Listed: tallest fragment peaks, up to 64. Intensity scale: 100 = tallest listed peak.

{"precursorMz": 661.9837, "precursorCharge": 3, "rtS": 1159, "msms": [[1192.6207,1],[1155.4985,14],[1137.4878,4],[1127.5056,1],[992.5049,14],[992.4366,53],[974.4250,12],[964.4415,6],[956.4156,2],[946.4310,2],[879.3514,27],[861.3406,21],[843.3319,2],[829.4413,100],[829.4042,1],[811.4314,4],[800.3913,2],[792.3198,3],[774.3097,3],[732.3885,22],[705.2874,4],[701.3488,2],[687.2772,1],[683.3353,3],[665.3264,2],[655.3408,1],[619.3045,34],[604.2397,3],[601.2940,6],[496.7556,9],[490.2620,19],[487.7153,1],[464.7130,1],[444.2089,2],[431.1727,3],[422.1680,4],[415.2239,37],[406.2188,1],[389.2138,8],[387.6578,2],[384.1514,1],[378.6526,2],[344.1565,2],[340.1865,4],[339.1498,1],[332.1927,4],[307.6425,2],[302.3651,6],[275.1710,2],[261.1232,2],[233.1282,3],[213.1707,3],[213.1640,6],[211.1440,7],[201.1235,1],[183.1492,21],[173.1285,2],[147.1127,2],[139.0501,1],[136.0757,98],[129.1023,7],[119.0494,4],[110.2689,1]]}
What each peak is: y1 = 147.1127, y3 = 275.1710, y4 = 332.1927, y5 = 389.2138, y6 = 490.2620, y7 = 619.3045, y8 = 732.3885, y9 = 829.4413, y9^2 = 415.2239, y10 = 992.5049, y10^2 = 496.7556, y12 = 1192.6207, b4 = 444.2089, b5 = 604.2397, b6 = 705.2874, b7 = 792.3198, b8 = 879.3514, b9 = 992.4366, b10 = 1155.4985, y1-18 = 129.1023, y2-17 = 201.1235, y7-18 = 601.2940, y9-18 = 811.4314, y9-18^2 = 406.2188, b6-18 = 687.2772, b7-18 = 774.3097, b7-18^2 = 387.6578, b8-18 = 861.3406, b8-18^2 = 431.1727, b9-18 = 974.4250, b9-18^2 = 487.7153, b10-18 = 1137.4878, a9 = 964.4415, a10 = 1127.5056, internal PI-28 = 183.1492, internal PI = 211.1440, internal YP-28 = 233.1282, internal YP = 261.1232, internal PIE = 340.1865, Y immonium = 136.0757
Top candidate: KGEEC[Carbamidomethyl]TSSIYPIETGGGAK
Match confidence: confident
Modifications: carbamidomethylation on C5
Precursor mass error: +1.9 ppm
Matched intensity: 92%
Cleavages seen: 14 of 18
Observed mass: 1982.929 Da

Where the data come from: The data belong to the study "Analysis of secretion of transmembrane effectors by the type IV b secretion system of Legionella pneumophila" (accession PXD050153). The sample was sourced from Legionella pneumophila. Enzyme: trypsin. MS/MS on Q Exactive, fragmentation by HCD.